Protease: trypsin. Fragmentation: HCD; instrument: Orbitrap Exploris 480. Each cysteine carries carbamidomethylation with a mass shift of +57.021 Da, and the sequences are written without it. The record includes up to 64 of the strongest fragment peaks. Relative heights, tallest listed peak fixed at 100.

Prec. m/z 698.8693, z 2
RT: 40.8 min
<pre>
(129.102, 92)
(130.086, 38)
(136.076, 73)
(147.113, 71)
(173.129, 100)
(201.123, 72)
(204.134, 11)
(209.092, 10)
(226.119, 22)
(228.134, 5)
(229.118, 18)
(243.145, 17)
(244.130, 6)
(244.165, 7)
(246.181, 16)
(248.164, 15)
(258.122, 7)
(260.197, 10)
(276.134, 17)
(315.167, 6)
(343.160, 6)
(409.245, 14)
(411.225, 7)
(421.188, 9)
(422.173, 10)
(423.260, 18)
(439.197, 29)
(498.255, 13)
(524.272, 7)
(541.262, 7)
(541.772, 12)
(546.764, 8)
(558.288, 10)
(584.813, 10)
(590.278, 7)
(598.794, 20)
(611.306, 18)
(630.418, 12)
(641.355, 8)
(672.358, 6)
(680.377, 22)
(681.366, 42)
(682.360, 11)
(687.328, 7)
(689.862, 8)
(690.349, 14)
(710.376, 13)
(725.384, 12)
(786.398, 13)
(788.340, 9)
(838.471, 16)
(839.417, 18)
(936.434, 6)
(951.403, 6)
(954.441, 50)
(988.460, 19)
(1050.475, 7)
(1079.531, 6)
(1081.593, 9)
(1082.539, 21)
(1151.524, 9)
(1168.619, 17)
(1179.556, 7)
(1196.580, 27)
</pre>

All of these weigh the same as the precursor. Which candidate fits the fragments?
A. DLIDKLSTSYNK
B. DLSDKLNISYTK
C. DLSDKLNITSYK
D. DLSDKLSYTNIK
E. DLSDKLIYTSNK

B
Compare the matched b and y ions: 5 for A, 13 for B, 11 for C, 10 for D and 9 for E.

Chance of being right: 99%
Matched peaks:
  129.102 y1-18
  130.086 y1-17
  136.076 immonium Y
  147.113 y1
  201.123 a2
  229.118 b2
  248.164 y2
  315.167 internal NIS
  411.225 y3
  498.255 y4
  541.262 b5-18
  584.813 y10^2
  641.355 y11^2
  672.358 b6
  689.862 parent-18^2
  690.349 parent-17^2
  725.384 y6
  786.398 b7
  838.471 y7
  1081.593 y9
  1168.619 y10